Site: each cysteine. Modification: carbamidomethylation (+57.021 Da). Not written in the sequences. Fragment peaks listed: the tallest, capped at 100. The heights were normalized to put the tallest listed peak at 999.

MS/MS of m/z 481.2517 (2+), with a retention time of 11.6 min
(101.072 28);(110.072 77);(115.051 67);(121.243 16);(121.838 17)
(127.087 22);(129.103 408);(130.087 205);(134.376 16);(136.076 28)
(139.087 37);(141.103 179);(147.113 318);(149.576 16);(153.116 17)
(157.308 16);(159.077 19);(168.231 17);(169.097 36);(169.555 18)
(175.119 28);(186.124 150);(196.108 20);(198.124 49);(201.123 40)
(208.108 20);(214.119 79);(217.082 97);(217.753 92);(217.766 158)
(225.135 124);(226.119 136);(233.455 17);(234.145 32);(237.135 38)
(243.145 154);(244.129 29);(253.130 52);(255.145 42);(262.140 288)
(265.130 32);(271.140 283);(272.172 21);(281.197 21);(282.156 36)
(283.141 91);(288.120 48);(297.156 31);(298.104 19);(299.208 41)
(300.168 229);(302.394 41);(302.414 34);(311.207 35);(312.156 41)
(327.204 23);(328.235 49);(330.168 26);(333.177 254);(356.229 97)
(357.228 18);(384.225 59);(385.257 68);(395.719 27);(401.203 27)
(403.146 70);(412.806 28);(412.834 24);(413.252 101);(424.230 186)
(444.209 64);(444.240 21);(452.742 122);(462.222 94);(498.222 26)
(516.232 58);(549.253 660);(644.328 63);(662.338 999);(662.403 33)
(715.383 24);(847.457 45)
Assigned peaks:
147.113 y1
262.140 y2
333.177 y3
462.222 y4
549.253 y5
662.338 y6
452.742 y7++
300.168 b2
413.252 b3
129.103 y1-H2O
130.087 y1-NH3
244.129 y2-H2O
444.209 y4-H2O
644.328 y6-H2O
282.156 b2-H2O
283.141 b2-NH3
272.172 a2
385.257 a3
201.123 internal-IS
217.082 internal-SE
288.120 internal-SEA
312.156 internal-ISE-H2O
328.235 internal-K[+114.0429]I-CO
330.168 internal-ISE
356.229 internal-K[+114.0429]I
401.203 internal-ISEA
403.146 internal-SEAD
First choice: GK[+114.0429]ISEADK
Reliability: 99%
PTMs: a diglycine remnant of ubiquitin on K2
Chemical formula: C39H68N12O16
Monoisotopic mass: 960.4876 Da
Bond coverage: 7 of 7
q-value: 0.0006
Organism: Homo sapiens
Precursor neutral mass: 960.489 Da
Residues the ladder does not order: none

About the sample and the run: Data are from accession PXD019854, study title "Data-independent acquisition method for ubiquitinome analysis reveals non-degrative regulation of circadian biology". Sampled organism(s): Homo sapiens. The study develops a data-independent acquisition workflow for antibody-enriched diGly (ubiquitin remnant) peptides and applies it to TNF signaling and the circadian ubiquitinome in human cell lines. Conditions of this sample: strain: U2OS; material: cells; treatment: MG132 (proteasome inhibitor); dose: 10 µM; time: 4 h; medium: DMEM with 10% fetal bovine serum; extract: diGly (K-ε-GG) antibody enrichment; fraction: pool P1. For digestion, trypsin was used. Mass spectrometer Q Exactive, fragmentation HCD.